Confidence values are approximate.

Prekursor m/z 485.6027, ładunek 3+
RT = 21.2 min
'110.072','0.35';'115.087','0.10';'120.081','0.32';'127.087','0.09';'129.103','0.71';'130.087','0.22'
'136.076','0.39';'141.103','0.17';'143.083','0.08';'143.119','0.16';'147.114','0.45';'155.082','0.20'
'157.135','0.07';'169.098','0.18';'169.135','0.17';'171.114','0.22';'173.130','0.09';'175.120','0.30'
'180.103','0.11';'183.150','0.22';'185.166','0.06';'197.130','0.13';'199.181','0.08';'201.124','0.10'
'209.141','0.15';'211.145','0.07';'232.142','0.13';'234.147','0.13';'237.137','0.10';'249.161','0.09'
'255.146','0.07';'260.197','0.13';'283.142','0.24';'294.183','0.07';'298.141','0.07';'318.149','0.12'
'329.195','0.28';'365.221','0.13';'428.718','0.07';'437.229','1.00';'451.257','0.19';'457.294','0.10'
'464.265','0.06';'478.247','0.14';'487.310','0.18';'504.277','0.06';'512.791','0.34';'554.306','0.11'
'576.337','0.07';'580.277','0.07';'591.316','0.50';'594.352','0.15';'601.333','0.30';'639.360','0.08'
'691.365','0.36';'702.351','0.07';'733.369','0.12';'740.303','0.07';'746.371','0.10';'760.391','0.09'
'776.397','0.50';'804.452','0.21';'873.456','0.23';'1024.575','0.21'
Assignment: IGIM(+15.99)PGYIHKPGR (prob. 99%)
Modifications: oxidation on M4
Elemental formula: C66H107N19O16S
Mass error: -0.1 ppm
Backbone bonds with an ion: 8 of 12
Neutral mass: 1453.786 Da
Order not shown by the fragments: I1-G2, I3-M4, G6-I8
Peak identities: {"175.120": "y1", "232.142": "y2", "329.195": "y3", "457.294": "y4", "594.352": "y5", "464.265": "y8^2", "1024.575": "y9", "512.791": "y9^2", "171.114": "b2", "504.277": "y9-NH3^2", "143.119": "a2", "318.149": "int(GIM(+15.99))", "110.072": "imm H", "136.076": "imm Y"}

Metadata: Digestion protease: trypsin. Frag. method: HCD.